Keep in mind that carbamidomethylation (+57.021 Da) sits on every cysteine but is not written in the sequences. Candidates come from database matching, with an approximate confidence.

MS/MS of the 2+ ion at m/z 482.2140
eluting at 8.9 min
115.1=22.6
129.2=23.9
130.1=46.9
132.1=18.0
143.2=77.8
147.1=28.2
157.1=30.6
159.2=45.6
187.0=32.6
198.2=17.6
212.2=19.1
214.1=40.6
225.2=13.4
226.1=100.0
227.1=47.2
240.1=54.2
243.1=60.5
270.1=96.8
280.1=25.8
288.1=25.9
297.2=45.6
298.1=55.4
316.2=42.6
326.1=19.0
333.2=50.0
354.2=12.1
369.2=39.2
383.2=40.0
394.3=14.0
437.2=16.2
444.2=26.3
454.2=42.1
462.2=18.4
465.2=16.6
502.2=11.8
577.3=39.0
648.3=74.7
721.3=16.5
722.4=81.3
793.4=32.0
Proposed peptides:
- EWADEWK: 99%
Modifications: none; Precursor mass error: +0.1 ppm; Explained intensity: 32%; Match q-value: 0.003; Precursor neutral mass: 962.413 Da
Assigned peaks:
y1	147.1
y2	333.2
y3	462.2
y4	577.3
y5	648.3
b2	316.2
b4	502.2
y1-H2O	129.2
y3-H2O	444.2
b2-H2O	298.1
b3-H2O	369.2
a2	288.1
Imm-W	159.2

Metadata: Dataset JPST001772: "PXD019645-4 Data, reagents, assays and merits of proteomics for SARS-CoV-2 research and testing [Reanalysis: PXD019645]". The protein sample was treated with trypsin for digestion. Tandem mass spectra were obtained on Orbitrap Fusion Lumos. MS2 resolution: low (0.5 m/z tolerance).